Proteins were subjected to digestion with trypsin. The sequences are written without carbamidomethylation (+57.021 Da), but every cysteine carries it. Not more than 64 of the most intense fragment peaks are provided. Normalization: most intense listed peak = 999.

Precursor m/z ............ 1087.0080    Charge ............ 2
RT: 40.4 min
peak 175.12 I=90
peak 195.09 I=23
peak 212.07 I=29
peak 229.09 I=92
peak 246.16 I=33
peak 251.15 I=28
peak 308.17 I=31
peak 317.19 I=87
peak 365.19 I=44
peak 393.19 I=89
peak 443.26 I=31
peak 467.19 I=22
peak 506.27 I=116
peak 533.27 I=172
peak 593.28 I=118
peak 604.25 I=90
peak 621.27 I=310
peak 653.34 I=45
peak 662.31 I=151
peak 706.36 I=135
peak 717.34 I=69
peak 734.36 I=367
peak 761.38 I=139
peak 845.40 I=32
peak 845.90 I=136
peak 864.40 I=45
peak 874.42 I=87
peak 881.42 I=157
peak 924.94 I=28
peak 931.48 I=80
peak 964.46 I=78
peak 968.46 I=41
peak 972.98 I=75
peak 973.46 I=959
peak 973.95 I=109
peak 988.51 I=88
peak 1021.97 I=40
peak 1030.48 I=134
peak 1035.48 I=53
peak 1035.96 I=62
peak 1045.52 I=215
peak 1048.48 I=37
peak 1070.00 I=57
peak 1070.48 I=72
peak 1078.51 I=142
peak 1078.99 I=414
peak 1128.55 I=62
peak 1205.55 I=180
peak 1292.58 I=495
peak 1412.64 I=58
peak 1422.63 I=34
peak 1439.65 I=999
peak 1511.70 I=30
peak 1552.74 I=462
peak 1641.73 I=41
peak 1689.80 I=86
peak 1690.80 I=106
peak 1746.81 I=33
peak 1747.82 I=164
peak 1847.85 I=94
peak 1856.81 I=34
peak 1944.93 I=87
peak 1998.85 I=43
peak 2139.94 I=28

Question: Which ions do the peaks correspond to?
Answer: [(175.12, "y1 +R"), (246.16, "y2 +A"), (317.19, "y3 +A"), (533.27, "y5 +SE"), (662.31, "y6 +E"), (761.38, "y7 +V"), (931.48, "y9 +GI"), (988.51, "y10 +G"), (1045.52, "y11 +G"), (1205.55, "y12 +C"), (1292.58, "y13 +S"), (1439.65, "y14 +F"), (1552.74, "y15 +I"), (1689.80, "y16 +H"), (845.40, "y16^2"), (1746.81, "y17 +G"), (1847.85, "y18 +T"), (1944.93, "y19 +P"), (229.09, "b2 +NN"), (621.27, "b6"), (734.36, "b7 +I"), (881.42, "b8 +F"), (968.46, "b9 +S"), (1412.64, "b14"), (1511.70, "b15 +V"), (864.40, "b17^2 +ES"), (1856.81, "b18 +E"), (1422.63, "y14-17"), (964.46, "y19-17^2"), (212.07, "b2-17"), (467.19, "b5-17"), (604.25, "b6-17"), (717.34, "b7-17"), (593.28, "a6"), (706.36, "a7"), (195.09, "int GH"), (251.15, "int HI"), (308.17, "int GHI"), (393.19, "int PTGH"), (506.27, "int PTGHI"), (653.34, "int PTGHIF"), (1690.80, "y16+i")]

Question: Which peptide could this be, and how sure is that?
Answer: NNPTGHIFSCGGGIVESEAAR
Confidence in the match: 99%

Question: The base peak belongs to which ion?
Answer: m/z 1439.65 = y14; the last 14 residues (FSCGGGIVESEAAR), charge 1+.

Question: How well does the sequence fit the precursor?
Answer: The error is -0.2 ppm, given a calculated m/z of 1087.0082.